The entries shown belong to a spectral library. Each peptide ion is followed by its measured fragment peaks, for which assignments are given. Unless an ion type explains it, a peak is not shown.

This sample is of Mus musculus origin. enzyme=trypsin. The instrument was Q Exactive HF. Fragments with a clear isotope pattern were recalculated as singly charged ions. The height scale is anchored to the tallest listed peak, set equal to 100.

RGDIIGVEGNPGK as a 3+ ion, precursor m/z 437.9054
[147.113,5] = y1+
[155.081,1] = int. PG
[157.097,4] = int. GV
[204.134,9] = y2+
[283.176,7] = y3-H2O+
[301.187,70] = y3+
[312.130,1] = b3-NH3+
[329.157,80] = b3+
[398.202,2] = y4-NH3+
[414.246,4] = a4+
[415.230,4] = y4+
[442.241,100] = b4+
[472.251,33] = y5+
[527.330,10] = a5+
[555.325,18] = b5+
[583.284,13] = y6-H2O+
[584.351,8] = a6+
[601.294,61] = y6+
[612.346,87] = b6+
[683.419,11] = a7+
[700.364,3] = y7+
[711.414,8] = b7+
[757.384,37] = y8+
Chance of being right: 99%

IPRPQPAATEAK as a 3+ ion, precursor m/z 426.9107
[141.102,2] = int. PA-CO
[147.113,20] = y1+
[169.097,2] = int. PA
[175.119,9] = b3-H2O++
[218.150,15] = y2+
[240.135,4] = int. PAA
[254.161,6] = int. PR
[296.682,4] = b5++
[470.224,2] = int. PAATE
[479.273,5] = int. PRPQ
[519.278,6] = y5+
[574.810,2] = y11-NH3++
[590.316,2] = y6+
[592.356,7] = b5+
[687.366,10] = y7+
[1165.633,100] = y11+
Chance of being right: 99%

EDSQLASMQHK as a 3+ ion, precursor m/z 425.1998
[147.113,10] = y1+
[157.134,9] = int. LA-CO
[185.129,7] = int. LA
[191.085,6] = int. SM-CO
[198.088,7] = int. SQ-H2O
[216.098,26] = int. SQ
[219.080,5] = int. SM
[227.066,20] = b2-H2O+
[245.077,4] = b2+
[266.161,10] = y2-H2O+
[272.138,5] = y4++
[284.172,29] = y2+
[313.114,26] = int. DSQ-H2O
[314.099,10] = b3-H2O+
[331.125,15] = int. DSQ
[394.221,9] = y3-H2O+
[395.203,10] = y3-NH3+
[412.230,7] = y3+
[442.157,15] = b4-H2O+
[462.740,5] = y8-H2O++
[484.198,6] = int. SMQH
[515.262,4] = y9++
[543.271,22] = y4+
[555.237,9] = b5-H2O+
[612.293,4] = y5-H2O+
[630.303,100] = y5+
[683.326,8] = y6-H2O+
[701.340,89] = y6+
[796.417,5] = y7-H2O+
[814.424,40] = y7+
[925.457,40] = y8-NH3+
Chance of being right: 99%

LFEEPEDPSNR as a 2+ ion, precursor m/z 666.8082
[175.119,4] = y1+
[233.165,40] = a2+
[241.082,4] = int. EE-H2O
[249.123,2] = int. FE-CO
[259.092,8] = int. EE
[261.160,26] = b2+
[277.118,6] = int. FE
[342.130,4] = int. PED
[390.202,12] = b3+
[406.161,7] = int. FEE
[456.219,1] = y4-NH3+
[473.247,72] = y4+
[519.246,4] = b4+
[588.275,3] = y5+
[717.317,2] = y6+
[797.346,1] = y7-NH3+
[814.369,100] = y7+
[943.413,17] = y8+
[1072.455,25] = y9+
Chance of being right: 99%

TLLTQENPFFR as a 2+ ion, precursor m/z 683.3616
[175.119,4] = y1+
[187.144,100] = a2+
[197.128,5] = b2-H2O+
[215.139,73] = b2+
[566.308,28] = y4+
[680.352,41] = y5+
[809.394,27] = y6+
[937.453,37] = y7+
[1038.499,87] = y8+
[1133.582,5] = y9-H2O+
[1151.587,75] = y9+
Chance of being right: 99%